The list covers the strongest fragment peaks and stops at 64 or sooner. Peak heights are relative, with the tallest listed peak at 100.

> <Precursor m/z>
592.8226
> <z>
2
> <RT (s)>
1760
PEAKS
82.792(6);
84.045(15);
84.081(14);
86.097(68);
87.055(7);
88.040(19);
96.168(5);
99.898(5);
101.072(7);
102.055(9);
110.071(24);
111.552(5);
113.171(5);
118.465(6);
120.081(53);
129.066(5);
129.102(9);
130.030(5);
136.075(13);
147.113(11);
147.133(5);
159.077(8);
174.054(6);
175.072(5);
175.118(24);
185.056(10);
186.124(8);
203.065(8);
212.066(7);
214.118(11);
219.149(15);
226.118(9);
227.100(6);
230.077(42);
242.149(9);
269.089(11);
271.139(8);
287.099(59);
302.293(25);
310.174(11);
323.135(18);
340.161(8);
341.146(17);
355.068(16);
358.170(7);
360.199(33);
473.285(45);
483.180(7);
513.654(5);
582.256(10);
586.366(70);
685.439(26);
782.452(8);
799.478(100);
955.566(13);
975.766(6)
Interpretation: DNGVNVIIGQR
Confidence in the match: 99%
Other candidates: n/a
Mods: none
Molecular formula: C49H85N17O17
Explained intensity: 62%
Cleavages seen: 8 of 10
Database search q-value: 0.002
Protein match: ketol-acid reductoisomerase (NADP(+)) (G6F64_006512, A0A9P7BRH1)
Peak identities:
* 84.045 = imm. Q-17
* 86.097 = imm. L/I
* 87.055 = imm. N
* 88.040 = a1
* 101.072 = imm. Q
* 175.118 = y1
* 186.124 = VN-28 internal
* 212.066 = b2-18
* 214.118 = VN internal
* 230.077 = b2
* 269.089 = b3-18
* 271.139 = NGV internal
* 287.099 = b3
* 360.199 = y3
* 473.285 = y4
* 483.180 = b5-17
* 582.256 = b6-17
* 586.366 = y5
* 685.439 = y6
* 782.452 = y7-17
* 799.478 = y7
* 955.566 = y9

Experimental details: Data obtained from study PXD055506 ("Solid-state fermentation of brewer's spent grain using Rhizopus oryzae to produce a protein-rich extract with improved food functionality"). The study covers Hordeum vulgare and Rhizopus arrhizus. Conditions of this sample: treatment: solid-state fermentation with Rhizopus oryzae; material: brewer's spent grain. The peptides come from proteins digested with trypsin. Fragmentation was carried out by HCD, with Q Exactive HF as the instrument.